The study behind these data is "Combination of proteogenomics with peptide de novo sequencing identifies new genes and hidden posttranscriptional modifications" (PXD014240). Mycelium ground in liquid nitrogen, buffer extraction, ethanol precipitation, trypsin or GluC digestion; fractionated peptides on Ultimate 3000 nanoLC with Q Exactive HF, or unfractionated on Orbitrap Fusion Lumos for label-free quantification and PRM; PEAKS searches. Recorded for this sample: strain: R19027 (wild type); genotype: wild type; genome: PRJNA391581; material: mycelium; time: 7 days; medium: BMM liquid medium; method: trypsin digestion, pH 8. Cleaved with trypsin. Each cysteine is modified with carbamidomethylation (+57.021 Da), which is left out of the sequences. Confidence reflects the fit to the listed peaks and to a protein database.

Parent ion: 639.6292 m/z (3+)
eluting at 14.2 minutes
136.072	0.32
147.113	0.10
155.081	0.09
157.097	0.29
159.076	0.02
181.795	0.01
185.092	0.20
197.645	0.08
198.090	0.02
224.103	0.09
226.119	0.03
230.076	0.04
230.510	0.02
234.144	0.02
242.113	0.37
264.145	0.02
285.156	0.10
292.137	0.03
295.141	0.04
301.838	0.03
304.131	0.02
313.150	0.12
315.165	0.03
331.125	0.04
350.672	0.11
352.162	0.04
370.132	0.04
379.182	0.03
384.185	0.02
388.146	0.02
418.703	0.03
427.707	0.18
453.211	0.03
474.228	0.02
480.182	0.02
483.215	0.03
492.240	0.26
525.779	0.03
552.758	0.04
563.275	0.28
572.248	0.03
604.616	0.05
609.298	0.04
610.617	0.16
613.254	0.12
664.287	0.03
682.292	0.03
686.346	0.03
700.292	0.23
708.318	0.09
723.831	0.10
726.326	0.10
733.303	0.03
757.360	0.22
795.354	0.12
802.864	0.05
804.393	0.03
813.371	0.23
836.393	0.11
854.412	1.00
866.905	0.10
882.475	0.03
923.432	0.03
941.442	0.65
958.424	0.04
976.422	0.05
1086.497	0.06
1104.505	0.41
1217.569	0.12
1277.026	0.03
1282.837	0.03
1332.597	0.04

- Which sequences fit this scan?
  #1 SPGAGTGGDIYSPGHAGGGSSK 0.99

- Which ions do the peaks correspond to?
  854.41 y10
941.44 y11
1104.51 y12
242.11 b3
157.10 a2
563.28 y7
492.24 y6
813.37 b10
700.29 b9
757.36 y9
185.09 b2
427.71 y10++
610.62 y21+++
795.35 b10-H2O
313.15 b4
836.39 y10-H2O
350.67 y8++
723.83 y16++
866.91 y20++
285.16 a4
147.11 y1
155.08 internal PG
224.10 b3-H2O
1086.50 y12-H2O
802.86 y18++
976.42 b11
958.42 b11-H2O
230.08 internal GGD
352.16 b5-H2O
295.14 b4-H2O
609.30 y13++
552.76 y12++
331.13 internal TGGD
226.12 internal PGA
923.43 y11-H2O
292.14 internal PGH
379.18 y9++
453.21 b6-H2O
418.70 y10-H2O++
234.14 y2
159.08 internal GT
474.23 y6-H2O
384.19 internal PGAGT